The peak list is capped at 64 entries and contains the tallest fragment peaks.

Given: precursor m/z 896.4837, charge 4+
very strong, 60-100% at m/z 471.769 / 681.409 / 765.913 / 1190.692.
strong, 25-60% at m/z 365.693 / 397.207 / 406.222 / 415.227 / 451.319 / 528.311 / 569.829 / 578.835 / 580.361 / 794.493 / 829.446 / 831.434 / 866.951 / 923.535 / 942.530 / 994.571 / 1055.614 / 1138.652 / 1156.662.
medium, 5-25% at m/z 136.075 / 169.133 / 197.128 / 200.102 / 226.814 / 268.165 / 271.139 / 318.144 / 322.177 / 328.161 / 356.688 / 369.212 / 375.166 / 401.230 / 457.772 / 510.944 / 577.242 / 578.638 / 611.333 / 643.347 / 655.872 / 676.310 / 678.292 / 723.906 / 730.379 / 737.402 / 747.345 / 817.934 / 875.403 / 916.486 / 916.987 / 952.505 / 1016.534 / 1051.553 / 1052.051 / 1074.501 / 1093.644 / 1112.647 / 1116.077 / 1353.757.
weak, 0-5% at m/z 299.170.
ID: [TMTpro]-NSHSVIITPGYGMAVAQAQYPVAEITEK[TMTpro]
Probability correct: 99%
PTMs: a TMTpro tag on the N-terminus and a TMTpro tag on K28
Precursor error: +0.2 ppm
Backbone bonds with an ion: 22 of 27
Neutral mass: 3581.906 Da
Fragment ions: {"681.409": "y3", "765.913": "b12^2", "1190.692": "y8", "471.769": "b6^2", "451.319": "y1", "866.951": "b14^2", "1055.614": "b7", "1156.662": "b8", "415.227": "b5^2", "580.361": "y2", "569.829": "b8-18^2", "794.493": "y4", "406.222": "b5-18^2", "578.835": "b8^2", "942.530": "b6", "365.693": "b4^2", "397.207": "PVAE internal", "994.571": "y6", "831.434": "b13^2", "923.535": "y5", "1138.652": "b8-18", "528.311": "b7^2", "829.446": "b5", "916.987": "b15^2 isotope", "577.242": "PGYGMA internal", "356.688": "b4-18^2", "200.102": "AQ internal", "268.165": "PVA internal", "916.486": "b15^2", "655.872": "b10^2", "136.075": "immonium Y", "197.128": "PV internal", "169.133": "PV-28 internal", "737.402": "b11^2", "730.379": "b4", "375.166": "PGYG internal", "643.347": "b3", "1052.051": "b18^2 isotope", "1353.757": "y9", "328.161": "QAQ internal", "322.177": "b3^2", "271.139": "AQA internal", "1051.553": "b18^2", "1093.644": "y7", "318.144": "PGY internal", "369.212": "ITPG internal", "299.170": "VAQ internal"}

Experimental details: The peptides come from proteins digested with trypsin. The spectra were recorded on Orbitrap Fusion Lumos.